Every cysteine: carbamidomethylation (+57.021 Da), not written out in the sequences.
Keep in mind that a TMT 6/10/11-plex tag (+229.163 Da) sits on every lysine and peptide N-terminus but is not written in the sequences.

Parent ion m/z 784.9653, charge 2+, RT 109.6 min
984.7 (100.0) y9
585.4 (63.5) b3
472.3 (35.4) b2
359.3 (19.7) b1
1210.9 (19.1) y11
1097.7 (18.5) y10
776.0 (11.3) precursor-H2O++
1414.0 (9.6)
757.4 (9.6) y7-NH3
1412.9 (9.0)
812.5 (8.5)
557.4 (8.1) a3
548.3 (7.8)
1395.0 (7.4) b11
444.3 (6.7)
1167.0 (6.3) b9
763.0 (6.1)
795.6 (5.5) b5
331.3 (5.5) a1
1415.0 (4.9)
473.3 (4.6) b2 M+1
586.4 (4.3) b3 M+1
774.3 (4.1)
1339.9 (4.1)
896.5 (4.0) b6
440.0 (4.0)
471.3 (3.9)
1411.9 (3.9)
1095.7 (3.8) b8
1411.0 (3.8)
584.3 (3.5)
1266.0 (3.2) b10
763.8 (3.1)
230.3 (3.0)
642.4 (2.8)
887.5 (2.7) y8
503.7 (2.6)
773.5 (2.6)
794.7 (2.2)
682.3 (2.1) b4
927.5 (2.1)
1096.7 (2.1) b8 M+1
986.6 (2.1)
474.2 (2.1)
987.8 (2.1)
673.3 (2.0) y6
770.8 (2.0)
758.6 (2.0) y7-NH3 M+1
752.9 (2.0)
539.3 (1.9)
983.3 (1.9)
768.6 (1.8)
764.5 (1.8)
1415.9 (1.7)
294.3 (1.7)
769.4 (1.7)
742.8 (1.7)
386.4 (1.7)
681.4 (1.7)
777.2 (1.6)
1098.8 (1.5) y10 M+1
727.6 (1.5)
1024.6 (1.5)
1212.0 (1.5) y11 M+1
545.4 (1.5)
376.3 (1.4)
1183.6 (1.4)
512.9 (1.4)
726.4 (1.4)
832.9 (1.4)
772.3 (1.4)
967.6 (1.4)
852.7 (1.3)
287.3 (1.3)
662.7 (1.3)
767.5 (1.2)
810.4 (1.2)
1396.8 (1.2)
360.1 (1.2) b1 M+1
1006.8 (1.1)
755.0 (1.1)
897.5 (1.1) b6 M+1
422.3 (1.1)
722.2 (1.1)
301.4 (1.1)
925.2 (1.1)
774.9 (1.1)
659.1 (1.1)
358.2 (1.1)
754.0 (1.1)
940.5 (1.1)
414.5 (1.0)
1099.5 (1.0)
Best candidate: ELLPLTQAAVER [99%]
Modified residues: only the fixed ones
Formula: C67[13C]4H122N17[15N]O21
Matched intensity: 68%
Bond coverage: 10 of 11
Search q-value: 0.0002
Organism: Paratrimastix pyriformis
Measured neutral mass: 1567.916 Da
Stretches of unproven order: Q7-A8

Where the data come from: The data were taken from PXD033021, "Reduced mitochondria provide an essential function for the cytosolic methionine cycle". The sample was sourced from Paratrimastix pyriformis. Experimental condition: material: cells; tmt channels: differential centrifugation subcellular fractions (LOPIT). Protease used: trypsin. Data were collected with CID fragmentation on Orbitrap Fusion. Expect fragment mass errors of up to 0.5 m/z.